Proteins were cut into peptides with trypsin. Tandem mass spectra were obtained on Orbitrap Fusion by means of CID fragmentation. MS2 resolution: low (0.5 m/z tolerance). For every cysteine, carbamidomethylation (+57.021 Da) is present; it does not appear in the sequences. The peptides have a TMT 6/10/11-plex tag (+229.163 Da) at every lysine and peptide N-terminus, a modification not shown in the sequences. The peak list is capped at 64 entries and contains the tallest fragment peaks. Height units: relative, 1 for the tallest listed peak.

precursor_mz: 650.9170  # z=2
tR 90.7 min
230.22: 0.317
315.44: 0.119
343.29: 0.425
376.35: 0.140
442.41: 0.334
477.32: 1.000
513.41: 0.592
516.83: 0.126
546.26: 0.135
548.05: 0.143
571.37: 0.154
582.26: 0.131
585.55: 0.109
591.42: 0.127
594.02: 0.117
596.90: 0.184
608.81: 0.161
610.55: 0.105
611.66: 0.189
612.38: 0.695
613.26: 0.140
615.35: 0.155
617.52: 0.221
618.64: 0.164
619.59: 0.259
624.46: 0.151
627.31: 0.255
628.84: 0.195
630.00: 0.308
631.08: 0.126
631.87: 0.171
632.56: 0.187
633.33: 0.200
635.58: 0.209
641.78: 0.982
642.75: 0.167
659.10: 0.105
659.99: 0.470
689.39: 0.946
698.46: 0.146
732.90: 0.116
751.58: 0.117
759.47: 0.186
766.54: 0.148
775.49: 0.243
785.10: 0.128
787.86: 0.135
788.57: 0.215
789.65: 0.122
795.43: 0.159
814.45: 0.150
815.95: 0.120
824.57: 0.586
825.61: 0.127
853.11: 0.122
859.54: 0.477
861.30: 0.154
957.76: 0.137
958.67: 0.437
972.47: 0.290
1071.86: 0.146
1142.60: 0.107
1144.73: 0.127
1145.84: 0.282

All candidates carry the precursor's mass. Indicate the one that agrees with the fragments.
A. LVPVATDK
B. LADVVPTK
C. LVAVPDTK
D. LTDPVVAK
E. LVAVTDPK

The peptide is LVAVPDTK (C). Matching b and y ions: 5 for A, 6 for B, 11 for C, 4 for D and 9 for E.

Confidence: secure
Ion assignments: b1 = 343.29; y1 = 376.35; b2 = 442.41; y2 = 477.32; b3 = 513.41; b4 = 612.38; b4 isotope = 613.26; prec-H2O++ = 641.78; y4 = 689.39; y5 = 788.57; y5 isotope = 789.65; b6 = 824.57; b6 isotope = 825.61; y6 = 859.54; y7 = 958.67